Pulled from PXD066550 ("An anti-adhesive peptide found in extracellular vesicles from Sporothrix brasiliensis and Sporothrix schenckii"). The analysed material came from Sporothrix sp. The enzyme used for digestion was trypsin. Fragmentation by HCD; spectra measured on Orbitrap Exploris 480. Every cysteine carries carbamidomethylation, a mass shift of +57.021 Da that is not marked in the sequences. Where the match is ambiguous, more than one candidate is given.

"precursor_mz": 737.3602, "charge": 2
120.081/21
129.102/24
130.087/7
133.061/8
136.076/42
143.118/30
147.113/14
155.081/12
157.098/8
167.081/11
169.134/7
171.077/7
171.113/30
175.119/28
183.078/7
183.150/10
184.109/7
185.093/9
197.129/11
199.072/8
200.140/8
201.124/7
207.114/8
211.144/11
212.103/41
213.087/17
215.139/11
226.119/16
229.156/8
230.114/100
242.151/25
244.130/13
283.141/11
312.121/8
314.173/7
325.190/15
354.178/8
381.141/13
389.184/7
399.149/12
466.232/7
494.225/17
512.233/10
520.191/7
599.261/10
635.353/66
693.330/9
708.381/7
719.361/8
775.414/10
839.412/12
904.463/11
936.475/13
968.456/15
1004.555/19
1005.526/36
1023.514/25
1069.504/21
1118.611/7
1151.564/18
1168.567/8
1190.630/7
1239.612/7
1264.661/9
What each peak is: 136.08 (imm. Y); 143.12 (a2); 171.11 (b2); 175.12 (y1); 242.15 (b3); 775.41 (y7-CH4SO); 839.41 (y7); 904.46 (y8-CH4SO); 968.46 (y8); 1069.50 (y9); 1168.57 (y10-CH4SO); 1239.61 (y11-CH4SO)
Possible sequences:
1. GLAYTEMM[+15.9949]TTLAR 60%
2. GIAYTEMM[+15.9949]TTLAR 30%
3. GLAYTEM[+15.9949]MTTLAR 10%